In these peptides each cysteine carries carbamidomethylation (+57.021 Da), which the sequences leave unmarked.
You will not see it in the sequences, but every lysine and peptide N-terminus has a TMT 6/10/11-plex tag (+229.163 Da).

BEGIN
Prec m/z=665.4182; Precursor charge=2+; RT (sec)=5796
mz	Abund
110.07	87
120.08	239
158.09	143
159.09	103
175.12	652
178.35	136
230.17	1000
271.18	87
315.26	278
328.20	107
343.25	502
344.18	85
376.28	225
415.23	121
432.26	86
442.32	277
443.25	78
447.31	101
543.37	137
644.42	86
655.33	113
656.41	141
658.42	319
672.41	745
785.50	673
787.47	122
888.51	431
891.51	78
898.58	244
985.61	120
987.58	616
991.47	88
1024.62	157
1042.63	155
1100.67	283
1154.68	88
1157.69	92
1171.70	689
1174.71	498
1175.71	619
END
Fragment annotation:
mz,ion
175.12,y1
432.26,y4
658.42,y6
787.47,y7
888.51,y8
987.58,y9
343.25,b1
442.32,b2
543.37,b3
672.41,b4
785.50,b5
898.58,b6
985.61,b7
1042.63,b8
158.09,y1-NH3
271.18,y2-NH3
328.20,y3-NH3
415.23,y4-NH3
1024.62,b8-H2O
315.26,a1
644.42,a4
656.41,prec-H2O(2+)
344.18,int. TEL
443.25,int. VTEL
230.17,cleaved tag
Proposed sequence: LVTELLSGIR
How sure: high, 99%
PTMs: only the fixed ones
Precursor error: -0.9 ppm
Explained intensity: 68%
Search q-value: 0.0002
Protein: ATP-binding cassette sub-family C member 10 (ABCC10, Q5T3U5)
Observed mass: 1328.822 Da
Order taken from the database: none

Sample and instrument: Organisms in this study: Homo sapiens and Mus musculus. Conditions of this sample: material: patient-derived xenograft tumor; clinical group: ER-positive breast cancer; fraction: 05. The protein sample was treated with trypsin for digestion. The instrument in this experiment was LTQ Orbitrap; ions were fragmented by HCD.